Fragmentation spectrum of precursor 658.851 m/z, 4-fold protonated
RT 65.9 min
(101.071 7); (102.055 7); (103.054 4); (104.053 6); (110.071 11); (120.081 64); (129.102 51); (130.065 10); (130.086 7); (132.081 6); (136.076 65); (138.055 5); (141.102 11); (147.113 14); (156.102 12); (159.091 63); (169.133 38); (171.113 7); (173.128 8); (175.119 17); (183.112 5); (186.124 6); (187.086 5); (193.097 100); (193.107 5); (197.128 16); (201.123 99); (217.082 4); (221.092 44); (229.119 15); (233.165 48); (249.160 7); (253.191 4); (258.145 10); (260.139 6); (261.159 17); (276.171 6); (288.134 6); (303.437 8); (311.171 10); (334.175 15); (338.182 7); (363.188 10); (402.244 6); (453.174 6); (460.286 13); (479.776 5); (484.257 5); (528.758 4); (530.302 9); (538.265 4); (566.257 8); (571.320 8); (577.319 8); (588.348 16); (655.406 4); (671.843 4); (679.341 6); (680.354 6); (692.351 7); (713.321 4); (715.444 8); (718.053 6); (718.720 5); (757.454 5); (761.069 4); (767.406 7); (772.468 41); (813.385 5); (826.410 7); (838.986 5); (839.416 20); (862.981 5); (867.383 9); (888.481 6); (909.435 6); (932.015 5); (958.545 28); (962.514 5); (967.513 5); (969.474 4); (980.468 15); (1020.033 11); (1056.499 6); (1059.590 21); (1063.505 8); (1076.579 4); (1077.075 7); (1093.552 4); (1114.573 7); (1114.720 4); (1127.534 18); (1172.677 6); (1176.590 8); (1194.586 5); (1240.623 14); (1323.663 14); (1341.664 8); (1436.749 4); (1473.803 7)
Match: GYIFIDEAHITEALTWLAQK(+57.02)QK
Match probability: 75%
Close rivals: -
Labelled peaks: 147.113 (y1); 460.286 (y3); 588.348 (y4); 772.468 (y6); 958.545 (y7); 479.776 (y7^2+); 1059.590 (y8); 530.302 (y8^2+); 1172.677 (y9); 1473.803 (y12); 962.514 (y16^2+); 1020.033 (y17^2+); 680.354 (y17^3+); 1076.579 (y18^2+); 718.053 (y18^3+); 221.092 (b2); 334.175 (b3); 909.435 (b8); 129.102 (y1-H2O); 130.086 (y1-NH3); 258.145 (y2-NH3); 571.320 (y4-NH3); 193.097 (a2); 201.123 (internal ID-CO); 229.119 (internal ID); 233.165 (internal IF-CO); 260.139 (internal TW-CO); 261.159 (internal IF); 288.134 (internal TW); 453.174 (internal DEAH); 101.071 (imm. Q); 102.055 (imm. E); 110.071 (imm. H); 120.081 (imm. F); 136.076 (imm. Y); 159.091 (imm. W); 1077.075 (y18^2+ 13C)

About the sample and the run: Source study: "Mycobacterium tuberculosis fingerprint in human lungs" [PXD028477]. Species in the dataset: Homo sapiens and Mycobacterium tuberculosis H37Rv. Recorded for this sample: material: exhaled breath condensate; extract: total protein, trypsin digest. Proteolysis: trypsin. The peptides were measured on Q Exactive HF-X.